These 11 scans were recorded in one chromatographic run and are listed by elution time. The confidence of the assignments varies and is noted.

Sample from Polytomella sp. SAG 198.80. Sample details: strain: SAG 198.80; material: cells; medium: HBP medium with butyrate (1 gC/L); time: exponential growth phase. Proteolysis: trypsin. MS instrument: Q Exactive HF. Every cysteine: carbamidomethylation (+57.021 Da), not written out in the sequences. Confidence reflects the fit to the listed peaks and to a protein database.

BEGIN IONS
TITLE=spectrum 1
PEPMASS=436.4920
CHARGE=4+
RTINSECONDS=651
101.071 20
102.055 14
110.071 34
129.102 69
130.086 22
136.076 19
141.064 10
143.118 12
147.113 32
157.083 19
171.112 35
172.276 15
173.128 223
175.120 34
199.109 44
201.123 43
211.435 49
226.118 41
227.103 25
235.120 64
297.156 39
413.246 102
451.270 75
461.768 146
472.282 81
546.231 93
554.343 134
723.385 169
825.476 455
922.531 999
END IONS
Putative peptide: TVPTTSPHPPQKPEVK (fairly confident)
Error: +1.5 ppm; Bond coverage: 6 of 15; Precursor neutral mass: 1741.939 Da; Order not fixed by the main ion series: T1-V2, T4-H8, P10-K12, P13-V15
Peak labels: 101.071 -> immonium Q, 102.055 -> immonium E, 110.071 -> immonium H, 129.102 -> y(1)-H2O, 130.086 -> y(1)-NH3, 147.113 -> y(1), 171.112 -> internal-PT-CO, 173.128 -> a(2), 199.109 -> internal-PT, 201.123 -> b(2), 226.118 -> internal-PQ, 227.103 -> internal-PE, 235.120 -> internal-PH, 413.246 -> y(7)^2, 461.768 -> y(8)^2, 472.282 -> y(4), 723.385 -> y(13)^2, 825.476 -> y(7), 922.531 -> y(8)

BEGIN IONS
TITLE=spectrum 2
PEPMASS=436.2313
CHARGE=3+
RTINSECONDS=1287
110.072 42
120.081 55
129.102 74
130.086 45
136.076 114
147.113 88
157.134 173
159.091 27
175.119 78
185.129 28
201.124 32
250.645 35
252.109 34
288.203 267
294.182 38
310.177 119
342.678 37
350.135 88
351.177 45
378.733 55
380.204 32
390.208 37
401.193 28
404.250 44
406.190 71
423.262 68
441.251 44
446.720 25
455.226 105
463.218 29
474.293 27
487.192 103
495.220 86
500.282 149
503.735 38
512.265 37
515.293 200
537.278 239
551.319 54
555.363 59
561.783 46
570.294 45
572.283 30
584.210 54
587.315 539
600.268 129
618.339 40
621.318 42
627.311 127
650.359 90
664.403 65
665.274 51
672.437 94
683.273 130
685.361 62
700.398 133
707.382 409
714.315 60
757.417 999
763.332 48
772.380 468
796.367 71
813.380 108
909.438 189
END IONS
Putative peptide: AIVNHSFDLYK (confident)
Error: +0.3 ppm; Bond coverage: 7 of 10; Precursor neutral mass: 1305.672 Da; Order not fixed by the main ion series: A1-I2, V3-N4, F7-D8
Peak labels: 110.072 -> immonium H, 120.081 -> immonium F, 129.102 -> y(1)-H2O, 130.086 -> y(1)-NH3, 136.076 -> immonium Y, 147.113 -> y(1), 157.134 -> a(2), 185.129 -> b(2), 310.177 -> y(2), 350.135 -> internal-SFD, 351.177 -> internal-VNH, 423.262 -> y(3), 446.720 -> y(7)-NH3^2, 455.226 -> y(7)^2, 463.218 -> internal-SFDL, 487.192 -> internal-HSFD, 503.735 -> y(8)-NH3^2, 561.783 -> y(9)^2, 572.283 -> b(10)-NH3^2, 685.361 -> y(5), 772.380 -> y(6), 909.438 -> y(7)

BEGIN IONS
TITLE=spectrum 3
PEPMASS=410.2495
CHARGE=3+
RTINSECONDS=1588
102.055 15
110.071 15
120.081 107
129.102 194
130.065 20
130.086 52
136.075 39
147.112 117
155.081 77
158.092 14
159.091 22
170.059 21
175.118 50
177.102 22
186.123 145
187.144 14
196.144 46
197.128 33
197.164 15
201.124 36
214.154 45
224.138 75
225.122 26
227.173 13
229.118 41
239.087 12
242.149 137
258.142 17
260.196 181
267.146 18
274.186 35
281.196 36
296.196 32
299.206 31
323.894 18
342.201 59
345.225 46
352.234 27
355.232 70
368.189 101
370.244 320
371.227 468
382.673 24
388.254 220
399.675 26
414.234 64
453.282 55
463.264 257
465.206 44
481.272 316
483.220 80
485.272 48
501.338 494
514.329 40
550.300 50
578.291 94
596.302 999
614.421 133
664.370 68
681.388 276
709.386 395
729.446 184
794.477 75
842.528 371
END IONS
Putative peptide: EAGKLDLIQLK at M+1 (fairly confident)
Bond coverage: 8 of 10; Precursor neutral mass: 1227.727 Da (M+1 peak); Order not fixed by the main ion series: E1-A2, G3-K4
Peak labels: 102.055 -> a(1), 129.102 -> y(1)-H2O, 130.086 -> y(1)-NH3, 147.112 -> y(1), 186.123 -> internal-GK, 201.124 -> internal-LD-CO, 214.154 -> internal-IQ-CO, 227.173 -> internal-LI, 229.118 -> internal-LD, 242.149 -> internal-IQ, 260.196 -> y(2), 299.206 -> internal-GKL, 342.201 -> internal-LDL, 355.232 -> internal-LIQ, 368.189 -> b(4)-H2O, 370.244 -> y(3)-H2O, 371.227 -> y(3)-NH3, 388.254 -> y(3), 414.234 -> internal-GKLD, 481.272 -> b(5)-H2O, 501.338 -> y(4), 514.329 -> y(9)^2, 596.302 -> b(6)-H2O, 614.421 -> y(5), 709.386 -> b(7)-H2O, 729.446 -> y(6), 842.528 -> y(7)

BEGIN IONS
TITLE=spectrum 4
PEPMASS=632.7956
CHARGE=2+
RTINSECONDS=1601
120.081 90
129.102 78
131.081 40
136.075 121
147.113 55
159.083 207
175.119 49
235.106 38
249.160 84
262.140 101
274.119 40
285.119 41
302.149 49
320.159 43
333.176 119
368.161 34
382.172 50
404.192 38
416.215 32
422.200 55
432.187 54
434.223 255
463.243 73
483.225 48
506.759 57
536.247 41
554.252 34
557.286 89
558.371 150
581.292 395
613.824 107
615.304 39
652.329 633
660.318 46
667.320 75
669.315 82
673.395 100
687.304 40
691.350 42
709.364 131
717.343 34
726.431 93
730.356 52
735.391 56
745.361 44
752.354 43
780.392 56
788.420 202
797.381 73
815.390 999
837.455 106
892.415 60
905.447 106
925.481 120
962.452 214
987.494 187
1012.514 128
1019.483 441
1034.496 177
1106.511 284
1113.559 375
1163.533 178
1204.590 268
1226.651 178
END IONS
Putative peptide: TGSGFYAFTADK (confident)
Error: -0.4 ppm; Bond coverage: 11 of 11; Precursor neutral mass: 1263.577 Da; Order not fixed by the main ion series: none
Peak labels: 120.081 -> immonium F, 129.102 -> y(1)-H2O, 131.081 -> a(2), 136.075 -> immonium Y, 147.113 -> y(1), 235.106 -> internal-YA, 262.140 -> y(2), 285.119 -> b(4)-H2O, 302.149 -> internal-AFT-H2O, 320.159 -> internal-AFT, 333.176 -> y(3), 368.161 -> internal-GFY, 382.172 -> internal-FYA, 416.215 -> y(4)-H2O, 432.187 -> b(5)-H2O, 434.223 -> y(4), 483.225 -> internal-YAFT, 581.292 -> y(5), 652.329 -> y(6), 797.381 -> y(7)-H2O, 815.390 -> y(7), 962.452 -> y(8), 1019.483 -> y(9), 1106.511 -> y(10), 1163.533 -> y(11)

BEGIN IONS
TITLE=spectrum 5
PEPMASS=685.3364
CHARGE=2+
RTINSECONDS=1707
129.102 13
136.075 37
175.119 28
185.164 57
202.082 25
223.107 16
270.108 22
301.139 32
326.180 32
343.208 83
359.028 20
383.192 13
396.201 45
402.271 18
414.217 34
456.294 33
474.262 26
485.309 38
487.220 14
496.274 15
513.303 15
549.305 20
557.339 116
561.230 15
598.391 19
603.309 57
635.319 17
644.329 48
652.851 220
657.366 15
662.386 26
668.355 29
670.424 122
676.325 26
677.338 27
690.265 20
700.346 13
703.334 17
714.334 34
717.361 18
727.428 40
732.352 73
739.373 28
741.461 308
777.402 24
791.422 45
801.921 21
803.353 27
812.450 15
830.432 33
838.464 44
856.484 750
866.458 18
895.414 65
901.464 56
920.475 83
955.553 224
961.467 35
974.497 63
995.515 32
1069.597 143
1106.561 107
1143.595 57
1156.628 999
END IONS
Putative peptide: QASYEEIM(+15.99)AALK (fairly confident)
Error: -0.9 ppm; Bond coverage: 5 of 11; Precursor neutral mass: 1368.658 Da; Order not fixed by the main ion series: Q1-Y4, A9-K12
Peak labels: 129.102 -> y(1)-H2O, 136.075 -> immonium Y, 270.108 -> b(3)-NH3, 402.271 -> y(4), 485.309 -> y(5)-CH4SO, 549.305 -> y(5), 561.230 -> b(5)-H2O, 598.391 -> y(6)-CH4SO, 662.386 -> y(6), 676.325 -> precursor-H2O^2, 690.265 -> b(6)-H2O, 727.428 -> y(7)-CH4SO, 791.422 -> y(7), 803.353 -> b(7)-H2O, 920.475 -> y(8)

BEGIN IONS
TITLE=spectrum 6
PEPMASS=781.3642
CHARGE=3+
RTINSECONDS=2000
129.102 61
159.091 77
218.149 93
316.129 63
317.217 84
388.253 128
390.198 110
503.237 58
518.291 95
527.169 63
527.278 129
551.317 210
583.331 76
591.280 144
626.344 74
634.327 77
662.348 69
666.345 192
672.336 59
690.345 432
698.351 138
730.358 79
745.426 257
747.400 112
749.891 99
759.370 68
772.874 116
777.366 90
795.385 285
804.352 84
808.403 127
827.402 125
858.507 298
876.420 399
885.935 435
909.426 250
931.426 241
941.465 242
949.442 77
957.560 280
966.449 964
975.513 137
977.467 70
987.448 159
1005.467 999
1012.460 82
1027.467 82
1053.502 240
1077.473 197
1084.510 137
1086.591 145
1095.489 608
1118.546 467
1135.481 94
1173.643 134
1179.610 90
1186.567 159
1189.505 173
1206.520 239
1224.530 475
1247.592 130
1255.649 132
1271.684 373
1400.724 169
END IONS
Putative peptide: DKSIM(+15.99)VWEIEEGNEDYAVAK (confident)
Error: -3.3 ppm; Bond coverage: 14 of 19; Precursor neutral mass: 2341.071 Da; Order not fixed by the main ion series: D1-M5, A19-K20
Peak labels: 129.102 -> y(1)-H2O, 159.091 -> immonium W, 218.149 -> y(2), 316.129 -> internal-WE, 317.217 -> y(3), 388.253 -> y(4), 503.237 -> b(8)^2, 527.278 -> b(5)-CH4SO, 551.317 -> y(5), 591.280 -> b(5), 626.344 -> b(6)-CH4SO, 662.348 -> a(6), 666.345 -> y(6), 672.336 -> b(6)-H2O, 690.345 -> b(6), 795.385 -> y(7), 876.420 -> b(7), 909.426 -> y(8), 941.465 -> b(8)-CH4SO, 966.449 -> y(9), 977.467 -> a(8), 987.448 -> b(8)-H2O, 1005.467 -> b(8), 1077.473 -> y(10)-H2O, 1095.489 -> y(10), 1118.546 -> b(9), 1206.520 -> y(11)-H2O, 1224.530 -> y(11), 1247.592 -> b(10)

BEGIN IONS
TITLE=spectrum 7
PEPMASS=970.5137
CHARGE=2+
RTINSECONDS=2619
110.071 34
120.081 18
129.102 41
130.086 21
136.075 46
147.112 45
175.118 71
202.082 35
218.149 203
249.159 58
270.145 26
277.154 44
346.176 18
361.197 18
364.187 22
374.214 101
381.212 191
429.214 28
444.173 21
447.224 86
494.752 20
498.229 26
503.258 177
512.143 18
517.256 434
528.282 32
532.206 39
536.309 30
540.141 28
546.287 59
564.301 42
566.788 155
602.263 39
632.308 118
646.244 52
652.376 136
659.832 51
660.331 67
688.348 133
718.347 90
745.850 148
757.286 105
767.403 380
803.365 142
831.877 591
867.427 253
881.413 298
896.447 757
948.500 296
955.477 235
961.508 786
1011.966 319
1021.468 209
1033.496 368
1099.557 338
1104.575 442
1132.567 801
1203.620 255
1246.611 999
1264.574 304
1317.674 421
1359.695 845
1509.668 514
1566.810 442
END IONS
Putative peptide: YLSTVLFQSLREEAQR (fairly confident)
Error: -1.8 ppm; Bond coverage: 7 of 15; Precursor neutral mass: 1939.013 Da; Order not fixed by the main ion series: Y1-L2, T4-V5, L6-R11, A14-Q15
Peak labels: 120.081 -> immonium F, 136.075 -> immonium Y, 175.118 -> y(1), 249.159 -> a(2), 277.154 -> b(2), 346.176 -> b(3)-H2O, 364.187 -> b(3), 374.214 -> y(3), 447.224 -> b(4)-H2O, 503.258 -> y(4), 536.309 -> a(5), 546.287 -> b(5)-H2O, 564.301 -> b(5), 632.308 -> y(5), 961.508 -> precursor-H2O^2, 1099.557 -> y(9)-NH3, 1246.611 -> y(10)-NH3, 1359.695 -> y(11)-NH3, 1566.810 -> b(13)

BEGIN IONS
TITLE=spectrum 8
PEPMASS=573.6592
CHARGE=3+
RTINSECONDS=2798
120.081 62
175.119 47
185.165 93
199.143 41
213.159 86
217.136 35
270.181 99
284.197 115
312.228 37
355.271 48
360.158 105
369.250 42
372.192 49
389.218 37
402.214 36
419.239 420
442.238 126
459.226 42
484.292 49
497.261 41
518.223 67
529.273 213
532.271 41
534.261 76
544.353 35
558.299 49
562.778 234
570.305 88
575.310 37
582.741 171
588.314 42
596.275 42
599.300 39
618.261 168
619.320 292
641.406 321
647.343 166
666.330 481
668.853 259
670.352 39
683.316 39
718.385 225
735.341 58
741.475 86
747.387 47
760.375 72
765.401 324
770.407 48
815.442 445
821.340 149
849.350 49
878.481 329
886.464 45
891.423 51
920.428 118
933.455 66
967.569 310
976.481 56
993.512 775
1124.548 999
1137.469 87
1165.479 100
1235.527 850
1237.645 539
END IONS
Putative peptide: LGLVVLMDIVHSHASK (confident)
Error: +0.5 ppm; Bond coverage: 10 of 15; Precursor neutral mass: 1717.956 Da; Order not fixed by the main ion series: L1-L3, H13-K16
Peak labels: 185.165 -> internal-LV-CO, 199.143 -> internal-VV, 213.159 -> internal-LV, 270.181 -> internal-GLV, 284.197 -> b(3), 312.228 -> internal-LVV, 360.158 -> internal-LMD, 369.250 -> internal-GLVV, 442.238 -> y(4), 459.226 -> internal-VLMD, 497.261 -> y(9)^2, 529.273 -> y(5), 562.778 -> y(10)^2, 619.320 -> y(11)^2, 666.330 -> y(6), 668.853 -> y(12)^2, 718.385 -> y(13)^2, 747.387 -> y(7)-H2O, 765.401 -> y(7), 878.481 -> y(8), 976.481 -> y(9)-NH3, 993.512 -> y(9), 1124.548 -> y(10), 1237.645 -> y(11)
Probable second peptide in the scan: QLFAQVTNPAIDPFR [z=3] - 175.119 -> y(1), 389.218 -> b(3), 419.239 -> y(3), 588.314 -> b(5), 815.442 -> y(7)

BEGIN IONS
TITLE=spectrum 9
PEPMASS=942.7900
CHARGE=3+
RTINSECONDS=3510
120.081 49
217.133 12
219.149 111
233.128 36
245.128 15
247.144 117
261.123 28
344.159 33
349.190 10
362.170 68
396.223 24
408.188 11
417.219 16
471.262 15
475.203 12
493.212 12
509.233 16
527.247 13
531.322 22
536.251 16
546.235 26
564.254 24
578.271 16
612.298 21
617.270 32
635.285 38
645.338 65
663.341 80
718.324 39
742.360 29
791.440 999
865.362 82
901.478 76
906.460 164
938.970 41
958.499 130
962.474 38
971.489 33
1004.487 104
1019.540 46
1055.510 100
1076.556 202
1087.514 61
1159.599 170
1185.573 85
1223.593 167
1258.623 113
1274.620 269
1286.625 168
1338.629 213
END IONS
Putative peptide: VFFPYTMAATM(+15.99)LVDM(+15.99)GIDPYRIDK (tentative) / VFFPYTM(+15.99)AATMLVDM(+15.99)GIDPYRIDK (tentative)
The peaks do not settle the modification site.
Precursor neutral mass: 2825.348 Da
Peak labels, assuming the first: 120.081 -> immonium F, 217.133 -> internal-FP-CO, 219.149 -> a(2), 233.128 -> internal-PY-CO, 245.128 -> internal-FP, 247.144 -> b(2), 261.123 -> internal-PY, 344.159 -> internal-PYT-H2O, 362.170 -> internal-PYT, 396.223 -> y(6)^2, 408.188 -> internal-FPY, 417.219 -> internal-PYR, 493.212 -> internal-PYTM, 509.233 -> internal-FPYT, 531.322 -> y(4), 612.298 -> y(10)^2, 635.285 -> internal-PYTMAA, 791.440 -> y(6), 906.460 -> y(7), 962.474 -> y(17)-NH3^2, 1019.540 -> y(8), 1076.556 -> y(9), 1159.599 -> y(10)-CH4SO, 1223.593 -> y(10), 1274.620 -> b(22)-NH3^2, 1338.629 -> y(11)

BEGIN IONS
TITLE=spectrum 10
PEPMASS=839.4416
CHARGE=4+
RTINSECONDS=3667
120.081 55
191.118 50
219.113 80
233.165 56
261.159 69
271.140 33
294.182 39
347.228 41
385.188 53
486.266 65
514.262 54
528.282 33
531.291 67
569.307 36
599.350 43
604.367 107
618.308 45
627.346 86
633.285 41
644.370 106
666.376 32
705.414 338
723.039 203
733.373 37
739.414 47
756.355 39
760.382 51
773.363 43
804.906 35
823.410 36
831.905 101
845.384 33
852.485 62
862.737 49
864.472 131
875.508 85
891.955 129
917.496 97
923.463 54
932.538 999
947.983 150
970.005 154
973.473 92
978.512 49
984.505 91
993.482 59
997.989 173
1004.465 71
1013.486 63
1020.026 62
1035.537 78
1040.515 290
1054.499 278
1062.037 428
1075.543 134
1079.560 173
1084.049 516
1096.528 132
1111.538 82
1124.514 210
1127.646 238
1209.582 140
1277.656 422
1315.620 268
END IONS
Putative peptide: IFVGNLPFATTDEELKETFNGVGGLTSAVVTK (fairly confident)
Error: -0.7 ppm; Bond coverage: 7 of 31; Precursor neutral mass: 3353.737 Da; Order not fixed by the main ion series: I1-F2, V3-N5, P7-V22, G23-L25, S27-V29, V30-K32
Peak labels: 120.081 -> immonium F, 233.165 -> a(2), 261.159 -> b(2), 271.140 -> internal-VGN, 347.228 -> y(3), 514.262 -> b(5)-NH3, 531.291 -> b(5), 604.367 -> y(6), 627.346 -> b(6)-NH3, 633.285 -> internal-PFATTD, 644.370 -> b(6), 705.414 -> y(7), 932.538 -> y(10)

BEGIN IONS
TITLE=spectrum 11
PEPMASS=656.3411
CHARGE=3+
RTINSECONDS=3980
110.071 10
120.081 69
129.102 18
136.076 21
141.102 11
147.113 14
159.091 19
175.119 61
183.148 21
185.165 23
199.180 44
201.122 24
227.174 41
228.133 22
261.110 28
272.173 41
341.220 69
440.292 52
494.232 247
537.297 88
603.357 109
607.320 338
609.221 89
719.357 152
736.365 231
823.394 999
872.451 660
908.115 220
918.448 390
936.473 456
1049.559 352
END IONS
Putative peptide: FSAEELQLLLSEIGFDR (fairly confident)
Error: -1.7 ppm; Bond coverage: 7 of 16; Precursor neutral mass: 1966.001 Da; Order not fixed by the main ion series: F1-L8, G14-D16
Peak labels: 120.081 -> immonium F, 175.119 -> y(1), 199.180 -> internal-LL-CO, 201.122 -> internal-LS, 227.174 -> internal-LL, 494.232 -> y(4), 607.320 -> y(5), 736.365 -> y(6), 823.394 -> y(7), 918.448 -> b(8), 936.473 -> y(8), 1049.559 -> y(9)